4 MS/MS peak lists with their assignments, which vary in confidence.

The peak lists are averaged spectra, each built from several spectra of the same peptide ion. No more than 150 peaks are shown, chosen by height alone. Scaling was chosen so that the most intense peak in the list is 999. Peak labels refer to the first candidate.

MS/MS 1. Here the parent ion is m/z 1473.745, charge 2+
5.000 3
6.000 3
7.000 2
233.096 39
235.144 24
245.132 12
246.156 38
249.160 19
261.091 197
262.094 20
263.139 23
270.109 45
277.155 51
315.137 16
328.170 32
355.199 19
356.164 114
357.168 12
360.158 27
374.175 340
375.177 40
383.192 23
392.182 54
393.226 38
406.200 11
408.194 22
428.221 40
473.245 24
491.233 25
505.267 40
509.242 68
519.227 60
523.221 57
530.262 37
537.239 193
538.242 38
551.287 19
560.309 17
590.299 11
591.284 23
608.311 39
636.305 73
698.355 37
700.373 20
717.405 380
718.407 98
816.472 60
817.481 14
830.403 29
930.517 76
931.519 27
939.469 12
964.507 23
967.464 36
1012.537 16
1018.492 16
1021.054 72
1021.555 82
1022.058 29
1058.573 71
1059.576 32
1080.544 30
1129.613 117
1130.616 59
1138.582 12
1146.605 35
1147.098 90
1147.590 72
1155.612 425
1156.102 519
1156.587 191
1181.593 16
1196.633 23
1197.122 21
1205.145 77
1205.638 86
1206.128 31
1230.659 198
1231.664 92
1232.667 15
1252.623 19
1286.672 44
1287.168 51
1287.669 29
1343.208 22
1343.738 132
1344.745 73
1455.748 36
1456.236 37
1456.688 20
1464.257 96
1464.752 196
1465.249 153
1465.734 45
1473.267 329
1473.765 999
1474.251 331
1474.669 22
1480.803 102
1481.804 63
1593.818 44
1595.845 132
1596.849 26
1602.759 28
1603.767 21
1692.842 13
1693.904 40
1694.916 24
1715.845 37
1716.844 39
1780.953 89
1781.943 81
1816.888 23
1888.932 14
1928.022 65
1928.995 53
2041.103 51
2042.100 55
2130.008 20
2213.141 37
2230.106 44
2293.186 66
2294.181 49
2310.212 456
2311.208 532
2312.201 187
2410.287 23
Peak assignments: a2+ (233.096); int. YV-CO (235.144); int. MI (245.132); y2+ (246.156); int. IY-CO (249.160); b2+ (261.091); b2+ iso1 (262.094); int. YV (263.139); int. PGD (270.109); int. IY (277.155); b3-H2O+ (356.164); b3-H2O+ iso1 (357.168); b3+ (374.175); b3+ iso1 (375.177); int. PGDL (383.192); y3+ (393.226); int. MIY (408.194); a4+ (509.242); b4-H2O+ (519.227); int. PGDLF (530.262); b4+ (537.239); b4+ iso1 (538.242); a5+ (608.311); b5+ (636.305); y6-NH3+ (700.373); y6+ (717.405); y6+ iso1 (718.407); y7+ (816.472); y7+ iso1 (817.481); y8+ (930.517); y8+ iso1 (931.519); y18-H2O++ (1012.537); b9+ (1018.492); y9+ (1058.573); y9+ iso1 (1059.576); y10+ (1129.613); y10+ iso1 (1130.616); y21-H2O++ (1147.098); y21-H2O++ iso1 (1147.590); y22-H2O++ (1196.633); y22-H2O++ iso1 (1197.122); y11+ (1230.659); y11+ iso1 (1231.664); y11+ iso2 (1232.667); y12+ (1343.738); y12+ iso1 (1344.745); parent-H2O++ (1464.752); parent-H2O++ iso1 (1465.249); parent-H2O++ iso2 (1465.734); parent++ (1473.765); parent++ iso1 (1474.251); y13+ (1480.803); y13+ iso1 (1481.804); y14+ (1595.845); y14+ iso1 (1596.849); b17+ (1888.932); y17+ (1928.995); b20+ (2230.106); y21-H2O+ (2293.186); y21-H2O+ iso1 (2294.181)
Plausible peptides:
  EMIYVPGDLFSVN[Deamidated]HLTAQNVPNLFAR	0.99
Modified residues: deamidation on N13
Monoisotopic mass: 2945.4746 Da
Explained intensity: 54%
Taxon: Escherichia coli
Order taken from the database: E1-M2, P6-L9, F10-V12, P21-L23, A25-R26

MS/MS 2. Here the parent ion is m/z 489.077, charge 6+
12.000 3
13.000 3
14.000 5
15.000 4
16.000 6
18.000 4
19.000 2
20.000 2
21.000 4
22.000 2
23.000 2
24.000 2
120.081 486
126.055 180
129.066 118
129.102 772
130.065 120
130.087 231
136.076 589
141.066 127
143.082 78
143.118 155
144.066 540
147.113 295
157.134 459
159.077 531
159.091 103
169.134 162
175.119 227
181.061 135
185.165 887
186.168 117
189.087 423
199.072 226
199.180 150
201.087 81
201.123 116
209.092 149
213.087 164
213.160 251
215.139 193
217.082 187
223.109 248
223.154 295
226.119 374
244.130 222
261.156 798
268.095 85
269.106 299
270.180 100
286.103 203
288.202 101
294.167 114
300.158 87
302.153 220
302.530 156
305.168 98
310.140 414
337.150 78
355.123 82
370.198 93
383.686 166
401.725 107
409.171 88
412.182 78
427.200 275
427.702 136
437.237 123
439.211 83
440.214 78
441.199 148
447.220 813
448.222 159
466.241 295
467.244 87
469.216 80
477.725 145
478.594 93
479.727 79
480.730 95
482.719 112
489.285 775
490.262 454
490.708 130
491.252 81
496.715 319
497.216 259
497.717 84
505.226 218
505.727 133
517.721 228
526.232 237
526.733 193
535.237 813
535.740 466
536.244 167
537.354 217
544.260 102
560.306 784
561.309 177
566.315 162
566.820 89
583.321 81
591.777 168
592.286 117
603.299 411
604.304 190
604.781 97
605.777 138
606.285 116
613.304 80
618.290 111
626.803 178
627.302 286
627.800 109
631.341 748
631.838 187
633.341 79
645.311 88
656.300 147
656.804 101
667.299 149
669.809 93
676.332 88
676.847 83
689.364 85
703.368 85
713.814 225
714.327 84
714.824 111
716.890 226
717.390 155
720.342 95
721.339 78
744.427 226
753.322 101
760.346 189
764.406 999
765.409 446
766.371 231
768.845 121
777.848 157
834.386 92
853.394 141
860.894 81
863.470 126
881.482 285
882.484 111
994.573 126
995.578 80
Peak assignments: y1-H2O+ (129.102); y1-NH3+ (130.087); imm(Y) (136.076); y1+ (147.113); a2+ (189.087); b2-H2O+ (199.072); b2+ (217.082); y2-NH3+ (244.130); y2+ (261.156); b3-H2O+ (286.103); int. IGE (300.158); int. GLM (302.153); int. PPD (310.140); int. GLMH (439.211); y4+ (447.220); y4+ iso1 (448.222); int. RPPD (466.241); int. RPPD iso1 (467.244); b8-NH3++ (469.216); b8++ (477.725); b9-H2O++ (526.232); b9-H2O++ iso1 (526.733); b9++ (535.237); b9++ iso1 (535.740); b9++ iso2 (536.244); int. SYHR (544.260); y5+ (560.306); y5+ iso1 (561.309); y10++ (566.315); y10++ iso1 (566.820); b10++ (591.777); b10++ iso1 (592.286); y6+ (631.341); b11++ (656.300); b11++ iso1 (656.804); int. PPDIED (667.299); b12++ (713.814); b12++ iso1 (714.327); b12++ iso2 (714.824); y13++ (716.890); y13++ iso1 (717.390); y7+ (744.427); b6+ (760.346); b14-H2O++ (768.845); b14++ (777.848); b15++ (834.386); y8-H2O+ (863.470); y8+ (881.482); y8+ iso1 (882.484); y9+ (994.573); y9+ iso1 (995.578)
Plausible peptides:
  DTSYHRPPDIEDAGLMHLHLAIGENK	0.99
Modified residues: none
Monoisotopic mass: 2928.4188 Da
Explained intensity: 44%
Order taken from the database: D1-T2, S3-R6, G23-E24

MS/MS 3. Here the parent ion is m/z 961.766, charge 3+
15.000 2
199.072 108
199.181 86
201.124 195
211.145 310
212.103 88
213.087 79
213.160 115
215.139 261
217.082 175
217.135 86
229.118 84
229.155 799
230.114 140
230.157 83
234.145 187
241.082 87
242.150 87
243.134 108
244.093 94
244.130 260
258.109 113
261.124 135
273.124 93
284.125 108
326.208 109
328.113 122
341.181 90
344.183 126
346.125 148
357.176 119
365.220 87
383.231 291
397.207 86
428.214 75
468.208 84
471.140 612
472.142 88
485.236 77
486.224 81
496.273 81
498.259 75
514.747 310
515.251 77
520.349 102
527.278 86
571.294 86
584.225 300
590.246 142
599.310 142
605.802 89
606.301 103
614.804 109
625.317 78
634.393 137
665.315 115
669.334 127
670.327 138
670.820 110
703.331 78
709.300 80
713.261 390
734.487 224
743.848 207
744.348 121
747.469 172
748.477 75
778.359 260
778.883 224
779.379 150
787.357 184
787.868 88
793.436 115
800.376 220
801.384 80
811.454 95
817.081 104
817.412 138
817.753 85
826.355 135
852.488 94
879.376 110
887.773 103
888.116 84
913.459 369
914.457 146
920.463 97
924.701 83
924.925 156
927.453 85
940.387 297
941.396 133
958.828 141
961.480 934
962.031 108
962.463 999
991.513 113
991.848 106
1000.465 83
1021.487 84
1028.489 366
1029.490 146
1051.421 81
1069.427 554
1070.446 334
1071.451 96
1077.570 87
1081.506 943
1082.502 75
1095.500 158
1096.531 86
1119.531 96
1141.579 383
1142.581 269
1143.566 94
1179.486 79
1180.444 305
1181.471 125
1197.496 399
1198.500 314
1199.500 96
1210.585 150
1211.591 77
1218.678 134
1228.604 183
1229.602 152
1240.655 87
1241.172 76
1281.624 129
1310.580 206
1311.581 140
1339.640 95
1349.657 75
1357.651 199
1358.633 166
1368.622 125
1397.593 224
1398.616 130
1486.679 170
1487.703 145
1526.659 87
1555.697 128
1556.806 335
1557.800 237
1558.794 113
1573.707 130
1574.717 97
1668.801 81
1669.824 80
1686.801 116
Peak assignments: y2-H2O+ (201.124); a2+ (230.114); b2-NH3+ (241.082); b2+ (258.109); y6-NH3++ (344.183); b4+ (428.214); b9+ (927.453); b10+ (1028.489); b10+ iso1 (1029.490); y11+ (1310.580); y11+ iso1 (1311.581); b13-H2O+ (1339.640); b13+ (1357.651); b13+ iso1 (1358.633); y25-H2O++ (1368.622); y13+ (1526.659); b15-H2O+ (1555.697); b15+ (1573.707); b15+ iso1 (1574.717)
Plausible peptides:
  EQLGLPSSDTEISDTC[Carbamidomethyl]PAYDEEARSL	0.60

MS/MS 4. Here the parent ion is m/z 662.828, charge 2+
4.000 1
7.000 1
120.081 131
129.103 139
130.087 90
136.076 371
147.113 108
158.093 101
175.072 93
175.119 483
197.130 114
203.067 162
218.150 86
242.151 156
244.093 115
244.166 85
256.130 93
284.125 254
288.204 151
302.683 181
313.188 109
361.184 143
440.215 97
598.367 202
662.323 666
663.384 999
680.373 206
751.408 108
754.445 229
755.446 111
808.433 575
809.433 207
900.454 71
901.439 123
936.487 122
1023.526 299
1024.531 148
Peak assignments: imm(F) (120.081); y1-NH3+ (158.093); a2+ (175.072); y1+ (175.119); b2+ (203.067); b3-H2O+ (284.125); y6+ (680.373); y7+ (751.408); y8+ (808.433); y8+ iso1 (809.433); y9+ (936.487); y10+ (1023.526); y10+ iso1 (1024.531)
Plausible peptides:
  DSVSQGAGSLTFR	0.99
Modified residues: none
Monoisotopic mass: 1323.6419 Da
Explained intensity: 39%
Order taken from the database: D1-S2, G8-F12

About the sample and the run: Sample: Escherichia coli. Fragmentation type: HCD.